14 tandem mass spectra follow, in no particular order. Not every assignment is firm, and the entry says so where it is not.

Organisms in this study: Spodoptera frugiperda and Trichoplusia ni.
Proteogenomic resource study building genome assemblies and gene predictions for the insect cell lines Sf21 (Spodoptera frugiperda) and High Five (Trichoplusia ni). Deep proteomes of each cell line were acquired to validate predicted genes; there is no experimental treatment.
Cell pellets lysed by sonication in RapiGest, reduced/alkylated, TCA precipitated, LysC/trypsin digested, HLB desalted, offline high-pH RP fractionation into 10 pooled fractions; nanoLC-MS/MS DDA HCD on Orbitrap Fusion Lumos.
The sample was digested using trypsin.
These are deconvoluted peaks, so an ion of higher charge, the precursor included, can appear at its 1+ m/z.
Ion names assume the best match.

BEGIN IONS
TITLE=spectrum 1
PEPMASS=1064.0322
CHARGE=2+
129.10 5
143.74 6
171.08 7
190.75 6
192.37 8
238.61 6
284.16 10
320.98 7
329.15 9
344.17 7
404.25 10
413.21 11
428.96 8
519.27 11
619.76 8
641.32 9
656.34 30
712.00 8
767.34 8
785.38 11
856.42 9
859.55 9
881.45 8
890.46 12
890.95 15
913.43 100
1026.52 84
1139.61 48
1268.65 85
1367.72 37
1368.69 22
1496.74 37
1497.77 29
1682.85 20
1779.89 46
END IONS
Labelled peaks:
m/z 129.10: y1-H2O
m/z 284.16: PSV internal
m/z 329.15: b4-H2O
m/z 404.25: y4
m/z 413.21: PSVE internal
m/z 519.27: y5
m/z 641.32: PSVEVE internal
m/z 656.34: y6
m/z 785.38: y7
m/z 856.42: y8
m/z 881.45: y17-H2O(2+)
m/z 890.46: y17(2+)
m/z 913.43: y9
m/z 1026.52: y10
m/z 1139.61: y11
m/z 1268.65: y12
m/z 1367.72: y13
m/z 1496.74: y14
m/z 1682.85: y16
m/z 1779.89: y17
Ranked matches:
  GTTSPSVEVEIIGAEHDSGIK isolated at M+1, very high, 99%

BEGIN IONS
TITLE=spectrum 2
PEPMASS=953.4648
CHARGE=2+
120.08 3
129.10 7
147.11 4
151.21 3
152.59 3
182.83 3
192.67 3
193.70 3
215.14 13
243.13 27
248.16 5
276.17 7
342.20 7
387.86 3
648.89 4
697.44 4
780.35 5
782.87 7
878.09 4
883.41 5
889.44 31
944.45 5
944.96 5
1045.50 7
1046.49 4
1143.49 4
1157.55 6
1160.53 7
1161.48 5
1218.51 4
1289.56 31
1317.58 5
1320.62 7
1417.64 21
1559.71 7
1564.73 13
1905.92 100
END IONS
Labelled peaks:
m/z 120.08: immonium F
m/z 129.10: y1-H2O
m/z 147.11: y1
m/z 215.14: a2
m/z 243.13: b2
m/z 248.16: y2
m/z 276.17: FK internal
m/z 342.20: b3
m/z 780.35: b13(2+)
m/z 782.87: y13(2+)
m/z 944.45: p-H2O(2+)
m/z 944.96: p-NH3(2+)
m/z 1045.50: y9
m/z 1143.49: y10-NH3
m/z 1160.53: y10
m/z 1289.56: y11
m/z 1417.64: y12
m/z 1559.71: b13
m/z 1564.73: y13
m/z 1905.92: p
Ranked matches:
  ELVFKEDGQEYAQVTK + a sodium ion in place of a proton (+21.982 Da) (site open), high, 90%

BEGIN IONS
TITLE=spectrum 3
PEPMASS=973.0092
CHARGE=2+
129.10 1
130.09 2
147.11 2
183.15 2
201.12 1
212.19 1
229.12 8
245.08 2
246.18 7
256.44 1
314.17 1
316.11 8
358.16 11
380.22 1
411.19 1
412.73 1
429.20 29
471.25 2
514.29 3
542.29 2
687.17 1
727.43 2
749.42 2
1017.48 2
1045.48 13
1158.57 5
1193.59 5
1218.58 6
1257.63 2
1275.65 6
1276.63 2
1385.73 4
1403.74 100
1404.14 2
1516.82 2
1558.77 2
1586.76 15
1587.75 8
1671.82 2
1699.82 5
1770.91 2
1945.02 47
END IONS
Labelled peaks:
m/z 129.10: y1-H2O
m/z 130.09: y1-NH3
m/z 147.11: y1
m/z 201.12: a2
m/z 229.12: b2
m/z 245.08: DE internal
m/z 246.18: y2
m/z 314.17: EAI internal
m/z 316.11: DEA internal
m/z 358.16: b3
m/z 411.19: b4-H2O
m/z 429.20: b4
m/z 514.29: a5
m/z 542.29: b5
m/z 727.43: y7
m/z 1193.59: y11
m/z 1218.58: b11
m/z 1385.73: y13-H2O
m/z 1403.74: y13
m/z 1516.82: y14
m/z 1558.77: a15
m/z 1586.76: b15
m/z 1699.82: b16
m/z 1945.02: p
Ranked matches:
  LDEAIPLSEVEPAAEIVK, carrying a sodium ion in place of a proton (+21.982 Da) at an undetermined site, high, 90%

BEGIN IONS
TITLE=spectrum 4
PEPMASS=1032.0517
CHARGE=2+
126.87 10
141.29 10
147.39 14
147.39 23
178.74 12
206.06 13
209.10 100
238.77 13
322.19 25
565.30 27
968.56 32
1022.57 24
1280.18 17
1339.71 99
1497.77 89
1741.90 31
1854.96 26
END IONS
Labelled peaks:
m/z 209.10: b2
m/z 322.19: b3
m/z 565.30: b6
m/z 1339.71: y12
m/z 1497.77: y14
Ranked matches:
  AHLSGVSAPAPLTDREEALK isolated at M+1, low, 60%

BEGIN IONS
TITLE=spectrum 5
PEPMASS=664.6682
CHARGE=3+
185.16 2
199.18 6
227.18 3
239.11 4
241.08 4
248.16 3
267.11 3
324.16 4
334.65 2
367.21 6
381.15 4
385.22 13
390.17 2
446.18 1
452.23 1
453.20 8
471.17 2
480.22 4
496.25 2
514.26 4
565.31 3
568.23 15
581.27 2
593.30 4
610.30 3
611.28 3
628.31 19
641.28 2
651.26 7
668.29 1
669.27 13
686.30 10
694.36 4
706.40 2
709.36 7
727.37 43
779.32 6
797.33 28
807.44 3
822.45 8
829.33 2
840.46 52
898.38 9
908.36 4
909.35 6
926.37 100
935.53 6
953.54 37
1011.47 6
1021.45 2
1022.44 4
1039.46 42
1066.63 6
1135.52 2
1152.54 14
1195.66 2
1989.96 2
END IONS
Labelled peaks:
m/z 199.18: II-CO internal
m/z 227.18: II internal
m/z 239.11: HT internal
m/z 248.16: y2
m/z 267.11: EH internal
m/z 324.16: b3
m/z 367.21: y3-H2O
m/z 381.15: NEH internal
m/z 385.22: y3
m/z 453.20: b4
m/z 471.17: PEED internal
m/z 480.22: VNEH internal
m/z 496.25: y4-H2O
m/z 514.26: y4
m/z 568.23: b5
m/z 610.30: y5-H2O
m/z 611.28: y5-NH3
m/z 628.31: y5
m/z 641.28: a6
m/z 651.26: b6-H2O
m/z 669.27: b6
m/z 709.36: y6-H2O
m/z 727.37: y6
m/z 779.32: b7-H2O
m/z 797.33: b7
m/z 822.45: y7-H2O
m/z 840.46: y7
m/z 898.38: a8
m/z 908.36: b8-H2O
m/z 909.35: b8-NH3
m/z 926.37: b8
m/z 935.53: y8-H2O
m/z 953.54: y8
m/z 1011.47: a9
m/z 1021.45: b9-H2O
m/z 1022.44: b9-NH3
m/z 1039.46: b9
m/z 1066.63: y9
m/z 1135.52: b10-NH3
m/z 1152.54: b10
m/z 1195.66: y10
Ranked matches:
  PPEEDTQEIIIVNEHTK, very high, 99%

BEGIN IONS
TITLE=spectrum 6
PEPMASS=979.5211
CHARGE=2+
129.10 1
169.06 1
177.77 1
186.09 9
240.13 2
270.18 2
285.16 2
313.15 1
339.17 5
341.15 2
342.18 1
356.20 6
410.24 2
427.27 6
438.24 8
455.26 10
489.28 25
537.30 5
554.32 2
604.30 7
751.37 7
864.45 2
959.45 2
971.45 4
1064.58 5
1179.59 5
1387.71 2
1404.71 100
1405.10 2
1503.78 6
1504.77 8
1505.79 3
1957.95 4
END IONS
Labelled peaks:
m/z 169.06: b2-NH3
m/z 186.09: b2
m/z 270.18: IGV internal
m/z 285.16: NIG internal
m/z 339.17: b4-NH3
m/z 341.15: PQD internal
m/z 356.20: b4
m/z 427.27: a5
m/z 438.24: b5-NH3
m/z 455.26: b5
m/z 489.28: y4
m/z 537.30: b6-NH3
m/z 554.32: b6
m/z 604.30: y5
m/z 751.37: y6
m/z 864.45: y7
m/z 1064.58: y9
m/z 1179.59: y10
m/z 1387.71: y12-NH3
m/z 1404.71: y12
m/z 1503.78: y13
Ranked matches:
  ANIGVVPQDTVLFN[+0.9840]NTVR, high, 95%

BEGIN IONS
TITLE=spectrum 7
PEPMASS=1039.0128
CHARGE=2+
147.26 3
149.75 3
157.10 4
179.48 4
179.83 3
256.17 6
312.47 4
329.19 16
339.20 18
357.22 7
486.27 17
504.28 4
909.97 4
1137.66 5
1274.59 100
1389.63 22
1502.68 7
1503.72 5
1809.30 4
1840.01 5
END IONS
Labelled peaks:
m/z 157.10: b1
m/z 256.17: b2
m/z 329.19: y3
m/z 339.20: b3-H2O
m/z 357.22: b3
m/z 486.27: b4-H2O
m/z 504.28: b4
m/z 1274.59: y13
m/z 1389.63: y14
Ranked matches:
  [+43.0058]-LVTFALDPAEQASSSTSPGR, low, 40%

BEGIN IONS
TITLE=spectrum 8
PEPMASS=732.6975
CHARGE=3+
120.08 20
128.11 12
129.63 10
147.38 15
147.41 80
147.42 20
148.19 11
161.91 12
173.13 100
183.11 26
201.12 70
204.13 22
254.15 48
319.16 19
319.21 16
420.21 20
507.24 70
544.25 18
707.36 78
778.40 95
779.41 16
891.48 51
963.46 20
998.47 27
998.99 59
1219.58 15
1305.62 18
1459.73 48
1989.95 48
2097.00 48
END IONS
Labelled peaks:
m/z 173.13: a2
m/z 183.11: b2-H2O
m/z 201.12: b2
m/z 204.13: y2
m/z 254.15: b3-H2O
m/z 319.16: y3
m/z 420.21: y4
m/z 507.24: y5
m/z 707.36: y7
m/z 778.40: y8
m/z 891.48: y9
m/z 963.46: b9
m/z 998.47: y19(2+)
m/z 1305.62: b12
m/z 1459.73: y14
m/z 2097.00: y20
Ranked matches:
  VTAVDNHPENN[+0.9840]LIASISTDGK, low, 55%
  VTAVDNHPEN[+0.9840]NLIASISTDGK, low, 40%
Localization is not certain.

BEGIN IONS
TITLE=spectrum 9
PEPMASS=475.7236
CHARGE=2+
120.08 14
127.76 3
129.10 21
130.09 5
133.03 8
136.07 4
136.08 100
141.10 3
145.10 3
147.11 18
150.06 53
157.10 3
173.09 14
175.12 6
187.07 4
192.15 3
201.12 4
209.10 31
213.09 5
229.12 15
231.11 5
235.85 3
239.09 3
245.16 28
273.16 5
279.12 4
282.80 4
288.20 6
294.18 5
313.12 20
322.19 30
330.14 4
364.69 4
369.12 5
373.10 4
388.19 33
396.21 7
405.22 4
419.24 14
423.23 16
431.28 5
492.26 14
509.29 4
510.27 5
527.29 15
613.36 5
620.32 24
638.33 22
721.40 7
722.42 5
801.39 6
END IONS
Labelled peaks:
m/z 136.08: immonium Y
m/z 150.06: y1
m/z 209.10: b2
m/z 313.12: y2
m/z 322.19: b3
m/z 405.22: b4-H2O
m/z 423.23: b4
m/z 492.26: b5-H2O
m/z 510.27: b5
m/z 620.32: b6-H2O
m/z 638.33: b6
m/z 801.39: b7
Ranked matches:
  AHLTSQYM, very high, 99%

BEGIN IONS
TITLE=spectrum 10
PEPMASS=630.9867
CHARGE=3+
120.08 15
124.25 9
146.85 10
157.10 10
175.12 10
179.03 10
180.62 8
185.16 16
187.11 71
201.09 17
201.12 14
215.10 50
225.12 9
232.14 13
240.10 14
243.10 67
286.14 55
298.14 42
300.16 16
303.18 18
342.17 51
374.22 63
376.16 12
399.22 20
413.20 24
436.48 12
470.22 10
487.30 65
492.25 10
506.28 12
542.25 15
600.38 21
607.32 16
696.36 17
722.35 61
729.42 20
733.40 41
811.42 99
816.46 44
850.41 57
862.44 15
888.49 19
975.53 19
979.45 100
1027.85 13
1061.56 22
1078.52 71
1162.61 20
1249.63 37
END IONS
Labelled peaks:
m/z 175.12: y1
m/z 187.11: a2
m/z 215.10: b2
m/z 286.14: b3
m/z 376.16: y2-NH3
m/z 399.22: b4
m/z 506.28: y3
m/z 607.32: y4
m/z 696.36: b7-H2O
m/z 722.35: y5
m/z 850.41: y6
m/z 979.45: y7
m/z 1078.52: y8
Ranked matches:
  DVALVDTVVEQDTLW[+31.9898]R, high, 90%

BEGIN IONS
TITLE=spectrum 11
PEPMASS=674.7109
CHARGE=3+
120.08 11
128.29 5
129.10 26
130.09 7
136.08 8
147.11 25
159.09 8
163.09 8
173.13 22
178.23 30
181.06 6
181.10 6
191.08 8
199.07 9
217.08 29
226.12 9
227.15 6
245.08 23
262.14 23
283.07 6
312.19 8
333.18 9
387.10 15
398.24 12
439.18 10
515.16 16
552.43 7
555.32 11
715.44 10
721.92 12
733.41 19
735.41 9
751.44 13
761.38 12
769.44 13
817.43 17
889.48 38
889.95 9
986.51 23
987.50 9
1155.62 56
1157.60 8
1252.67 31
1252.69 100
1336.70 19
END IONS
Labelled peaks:
m/z 129.10: y1-H2O
m/z 130.09: y1-NH3
m/z 147.11: y1
m/z 226.12: b2-H2O
m/z 262.14: y2
m/z 312.19: PTI internal
m/z 555.32: b5
m/z 715.44: y6
m/z 751.44: b7-H2O
m/z 769.44: b7
m/z 1155.62: y10
m/z 1252.67: y11
m/z 1336.70: y12-NH3
Ranked matches:
  DKPTIITPPEDVQIVIDK isolated at M+1, high, 90%

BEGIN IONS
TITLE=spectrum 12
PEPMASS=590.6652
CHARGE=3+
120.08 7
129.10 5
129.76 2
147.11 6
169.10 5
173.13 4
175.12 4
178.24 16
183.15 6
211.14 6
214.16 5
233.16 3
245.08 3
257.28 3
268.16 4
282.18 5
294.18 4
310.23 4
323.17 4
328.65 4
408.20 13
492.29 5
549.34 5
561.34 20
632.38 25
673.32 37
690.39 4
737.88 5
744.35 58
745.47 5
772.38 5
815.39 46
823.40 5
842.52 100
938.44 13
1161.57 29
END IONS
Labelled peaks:
m/z 120.08: immonium F
m/z 129.10: y1-H2O
m/z 147.11: y1
m/z 169.10: AP internal
m/z 183.15: IP-CO internal
m/z 211.14: IP internal
m/z 268.16: PAV internal
m/z 282.18: AIP internal
m/z 294.18: y2
m/z 328.65: b5-NH3(2+)
m/z 408.20: b7(2+)
m/z 549.34: y11(2+)
m/z 561.34: y5
m/z 632.38: y6
m/z 673.32: b5
m/z 744.35: b6
m/z 745.47: y7
m/z 815.39: b7
m/z 842.52: y8
Ranked matches:
  [+43.0058]-HLHNQAAIPLAPAVFK, high, 85%

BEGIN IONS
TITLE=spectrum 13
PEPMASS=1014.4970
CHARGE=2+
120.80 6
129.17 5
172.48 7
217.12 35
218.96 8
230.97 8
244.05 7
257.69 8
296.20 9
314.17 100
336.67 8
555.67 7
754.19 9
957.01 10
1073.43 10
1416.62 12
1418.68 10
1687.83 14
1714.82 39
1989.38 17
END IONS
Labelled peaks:
m/z 217.12: y2
m/z 296.20: b3-H2O
m/z 314.17: y3
m/z 1416.62: y14
m/z 1418.68: b14
m/z 1714.82: b17
Ranked matches:
  LLSLGQAVDDDTPAPAQPPT, carrying a sodium ion in place of a proton (+21.982 Da) at an undetermined site, low, 40%

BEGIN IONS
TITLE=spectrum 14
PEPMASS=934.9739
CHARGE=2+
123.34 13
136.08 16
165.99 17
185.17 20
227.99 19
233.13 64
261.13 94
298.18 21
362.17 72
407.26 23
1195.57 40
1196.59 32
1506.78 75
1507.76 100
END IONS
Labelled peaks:
m/z 233.13: a2
m/z 261.13: b2
m/z 298.18: b3-CH4SO
m/z 362.17: b3
m/z 407.26: y3
m/z 1195.57: y10
m/z 1506.78: y13
Ranked matches:
  M[+15.9949]ITPTIEVTDTENFLK isolated at M+1, high, 85%